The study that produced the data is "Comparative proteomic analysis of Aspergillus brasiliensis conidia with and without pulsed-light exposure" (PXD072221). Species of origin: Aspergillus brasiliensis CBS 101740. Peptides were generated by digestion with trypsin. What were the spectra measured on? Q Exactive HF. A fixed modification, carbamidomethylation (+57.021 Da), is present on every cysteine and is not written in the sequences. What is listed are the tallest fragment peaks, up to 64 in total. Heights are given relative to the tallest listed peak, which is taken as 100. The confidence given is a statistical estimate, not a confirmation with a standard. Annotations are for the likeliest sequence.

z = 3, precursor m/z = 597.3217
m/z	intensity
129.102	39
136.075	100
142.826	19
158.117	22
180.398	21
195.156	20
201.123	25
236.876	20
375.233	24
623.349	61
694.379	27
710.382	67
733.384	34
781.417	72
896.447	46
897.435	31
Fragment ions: y3 +SLR = 375.23 | y5 +TF = 623.35 | y6 +S = 710.38 | y7 +A = 781.42 | b7 = 733.38 | b8 +Y = 896.45 | internal SL = 201.12 | immonium Y = 136.08
Candidate sequences: {"KEAFLGSYLASTFSLR": "90%"}
Intensity explained: 68%
Bond coverage: 6 of 15
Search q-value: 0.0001
Source protein: 60S ribosomal protein L6 (ASPBRDRAFT_64478, A0A1L9UQ94)
Position in protein: 177-192
Taxon: Aspergillus brasiliensis
Observed mass: 1788.943 Da
Order taken from the database: K1-S7, T12-F13, S14-R16